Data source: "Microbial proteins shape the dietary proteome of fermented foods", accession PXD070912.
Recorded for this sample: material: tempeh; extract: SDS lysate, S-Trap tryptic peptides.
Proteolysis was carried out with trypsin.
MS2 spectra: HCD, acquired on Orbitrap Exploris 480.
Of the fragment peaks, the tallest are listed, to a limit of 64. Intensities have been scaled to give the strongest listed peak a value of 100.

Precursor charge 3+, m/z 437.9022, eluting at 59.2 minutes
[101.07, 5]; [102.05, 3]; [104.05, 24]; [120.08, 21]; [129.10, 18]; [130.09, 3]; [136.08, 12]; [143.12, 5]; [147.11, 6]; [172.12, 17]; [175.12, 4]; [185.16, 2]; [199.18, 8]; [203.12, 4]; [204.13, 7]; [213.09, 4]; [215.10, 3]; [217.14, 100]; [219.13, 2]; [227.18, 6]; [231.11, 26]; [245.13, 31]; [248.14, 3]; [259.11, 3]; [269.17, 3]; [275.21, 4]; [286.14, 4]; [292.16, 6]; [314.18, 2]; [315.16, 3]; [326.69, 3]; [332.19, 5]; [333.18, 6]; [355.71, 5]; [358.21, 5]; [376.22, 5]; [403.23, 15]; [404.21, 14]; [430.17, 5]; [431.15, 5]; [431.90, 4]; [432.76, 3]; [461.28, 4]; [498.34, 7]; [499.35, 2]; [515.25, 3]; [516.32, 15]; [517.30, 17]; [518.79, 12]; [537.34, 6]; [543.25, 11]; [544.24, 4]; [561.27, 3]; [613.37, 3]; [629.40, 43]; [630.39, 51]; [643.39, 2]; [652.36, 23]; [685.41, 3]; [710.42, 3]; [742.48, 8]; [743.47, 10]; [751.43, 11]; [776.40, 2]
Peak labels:
m/z 101.07: a1
m/z 120.08: F immonium
m/z 129.10: y1-H2O
m/z 130.09: y1-NH3
m/z 136.08: Y immonium
m/z 147.11: y1
m/z 248.14: a2
m/z 259.11: b2-NH3
m/z 269.17: y4(2+)
m/z 275.21: y2
m/z 286.14: N[+0.9840]GL internal
m/z 326.69: y5(2+)
m/z 376.22: y6(2+)
m/z 430.17: b4-H2O
m/z 431.15: b4-NH3
m/z 431.90: p-H2O(3+)
m/z 432.76: y7(2+)
m/z 461.28: y8(2+)
m/z 518.79: y9(2+)
m/z 537.34: y4
m/z 543.25: b5-H2O
m/z 544.24: b5-NH3
m/z 561.27: b5
m/z 652.36: y5
m/z 751.43: y6
Call: QFN[+0.9840]GLVDVYKK, probability 98%
Monoisotopic mass: 1310.6871 Da
Share of listed intensity explained: 27%
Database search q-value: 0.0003
Neutral mass: 1310.685 Da
Residues whose order the peaks leave open: Q1-F2, V8-Y9